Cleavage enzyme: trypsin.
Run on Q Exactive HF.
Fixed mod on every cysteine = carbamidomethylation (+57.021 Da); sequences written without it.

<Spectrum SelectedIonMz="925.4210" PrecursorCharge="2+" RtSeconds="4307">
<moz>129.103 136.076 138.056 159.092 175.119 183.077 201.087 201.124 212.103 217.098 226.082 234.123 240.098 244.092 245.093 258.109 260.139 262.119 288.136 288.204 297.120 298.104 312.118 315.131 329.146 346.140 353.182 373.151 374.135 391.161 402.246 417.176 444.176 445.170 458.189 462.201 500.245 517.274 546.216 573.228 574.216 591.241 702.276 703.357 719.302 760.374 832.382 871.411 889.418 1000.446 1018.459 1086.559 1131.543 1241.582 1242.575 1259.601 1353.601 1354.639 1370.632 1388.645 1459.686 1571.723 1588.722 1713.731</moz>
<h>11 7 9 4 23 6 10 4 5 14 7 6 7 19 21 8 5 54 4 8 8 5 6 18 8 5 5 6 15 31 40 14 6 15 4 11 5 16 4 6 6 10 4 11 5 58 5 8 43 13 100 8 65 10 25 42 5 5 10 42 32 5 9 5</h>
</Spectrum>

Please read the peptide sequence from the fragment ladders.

The 2+ precursor at m/z 925.4210 corresponds to a neutral mass of 1848.827 Da.

y series, C-terminal residue first, counted from water plus a proton (19.018):
y1 175.119: +156.101 = R
y2 288.204: +113.085 = L/I
y3 402.246: +114.042 = N
y4 517.274: +115.028 = D
y5 703.357: +186.083 = W
y6 760.374: +57.017 = G
y7 889.418: +129.044 = E
y8 1018.459: +129.041 = E
y9 1131.543: +113.084 = L/I
y10 1259.601: +128.058 = Q
y11 1388.645: +129.044 = E
y12 1459.686: +71.041 = A
y13 1588.722: +129.036 = E
From: last y ion; to: whole peptide (MH+); difference: 261.11 = a gap (could be F + N, in either order)

Stepping through the b ions from the N-terminus, beginning from a proton (1.007):
b2 262.119: +261.112 = a gap (could be F + N, in either order)
b3 391.161: +129.042 = E
b4 462.201: +71.040 = A
b5 591.241: +129.040 = E
b6 719.302: +128.061 = Q
b7 832.382: +113.080 = L/I

That gives [261.112 Da]EAEQLEEGWDNLR; these steps do not settle the rest. Any L could be I.

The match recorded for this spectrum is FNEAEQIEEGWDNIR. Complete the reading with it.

FN weighs 261.111, for the gap of 261.112.
Total: 1848.828 Da calculated, 1848.827 Da from the precursor.

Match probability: 99%
Ion assignments:
1018.459,y8
1131.543,y9
760.374,y6
262.119,b2
889.418,y7
1388.645,y11
1259.601,y10
402.246,y3
1459.686,y12
391.161,b3
1242.575,y10-NH3
175.119,y1
245.093,b2-NH3
244.092,int NE
315.131,int NEA
517.274,y4
445.170,b4-NH3
374.135,b3-NH3
1000.446,y8-H2O
703.357,y5
462.201,b4
201.087,int EA
1241.582,y10-H2O
1370.632,y11-H2O
591.241,b5
1588.722,y13
258.109,int EQ
329.146,int AEQ
288.204,y2
297.120,int NEA-H2O
871.411,y7-H2O
226.082,int NE-H2O
240.098,int EQ-H2O
373.151,b3-H2O
574.216,b5-NH3
234.123,a2
573.228,b5-H2O
444.176,int NEAE
183.077,int EA-H2O
719.302,b6
832.382,b7
500.245,y4-NH3
458.189,int EAEQ
702.276,b6-NH3
159.092,immonium W